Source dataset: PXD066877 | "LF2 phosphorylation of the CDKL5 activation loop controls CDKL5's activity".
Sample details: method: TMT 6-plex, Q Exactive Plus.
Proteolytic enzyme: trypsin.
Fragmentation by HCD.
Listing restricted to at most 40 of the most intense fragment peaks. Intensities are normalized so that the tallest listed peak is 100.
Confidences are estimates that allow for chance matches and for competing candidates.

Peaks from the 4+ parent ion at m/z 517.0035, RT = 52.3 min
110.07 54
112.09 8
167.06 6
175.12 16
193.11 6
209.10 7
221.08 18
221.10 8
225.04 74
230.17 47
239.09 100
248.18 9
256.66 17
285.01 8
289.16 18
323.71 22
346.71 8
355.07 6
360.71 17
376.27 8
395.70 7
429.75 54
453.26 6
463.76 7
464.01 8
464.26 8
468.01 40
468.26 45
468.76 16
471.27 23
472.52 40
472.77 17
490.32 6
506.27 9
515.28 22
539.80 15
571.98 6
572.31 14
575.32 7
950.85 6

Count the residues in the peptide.
A total of 13 residues.

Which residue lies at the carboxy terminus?
Lysine [K].

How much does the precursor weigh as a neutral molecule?
2063.985 Da, calculated as (m/z − 1.00728) × 4.

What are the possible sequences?
(tmt)-RGS(ph)AHAHT(ph)PDRNK(tmt), secure

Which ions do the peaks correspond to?
110.07 imm. H; 112.09 imm. R-NH3; 230.17 cleaved tag; 256.66 b3-H3PO4++; 323.71 y3++; 360.71 b5-H3PO4++; 376.27 y1; 429.75 y5++; 471.27 y6-H3PO4++; 490.32 y2; 539.80 y7-H3PO4++; 575.32 y8-H3PO4++

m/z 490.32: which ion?
The peak at m/z 490.32 is y2: the last 2 residues (NK), charge 1+.

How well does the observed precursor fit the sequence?
A theoretical m/z of 517.0028 puts the error at +1.3 ppm.